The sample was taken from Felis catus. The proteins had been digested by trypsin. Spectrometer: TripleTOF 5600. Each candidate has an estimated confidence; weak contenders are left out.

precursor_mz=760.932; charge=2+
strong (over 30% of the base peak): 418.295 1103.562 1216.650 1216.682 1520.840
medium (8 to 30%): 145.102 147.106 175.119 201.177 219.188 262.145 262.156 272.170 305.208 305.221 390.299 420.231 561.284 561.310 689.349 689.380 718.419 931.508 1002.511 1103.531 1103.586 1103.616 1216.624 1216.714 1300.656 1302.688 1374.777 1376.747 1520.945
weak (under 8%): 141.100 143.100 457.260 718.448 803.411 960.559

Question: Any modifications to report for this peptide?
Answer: Yes. Present: an iTRAQ 8-plex tag on the N-terminus.

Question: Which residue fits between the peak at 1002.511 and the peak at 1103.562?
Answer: Gap 101.051: threonine (T), residue mass 101.048.

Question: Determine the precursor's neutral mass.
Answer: That works out to 1519.849 Da: (m/z − 1.00728) × 2.

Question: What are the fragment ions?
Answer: y1+ (175.119) | y2+ (262.145) | y7+ (803.411) | y9+ (1002.511) | y10+ (1103.562) | b1+ (418.295) | b4+ (718.448) | b6+ (960.559) | a1+ (390.299) | precursor+ (1520.840) | whole tag (305.208)

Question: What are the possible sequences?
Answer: [iTRAQ8plex]-ITAQLEGLESR
Est. probability: 99%

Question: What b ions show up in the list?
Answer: b1, b4 and b6.

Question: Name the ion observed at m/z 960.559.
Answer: The ion b6+ gives the peak at m/z 960.559; it corresponds to the first 6 residues (ITAQLE), charge 1+.

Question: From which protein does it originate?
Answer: Microtubule actin crosslinking factor 1 (MACF1, A0ABI8AGN4), residues 5447 to 5457.

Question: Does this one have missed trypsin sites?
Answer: Zero missed sites.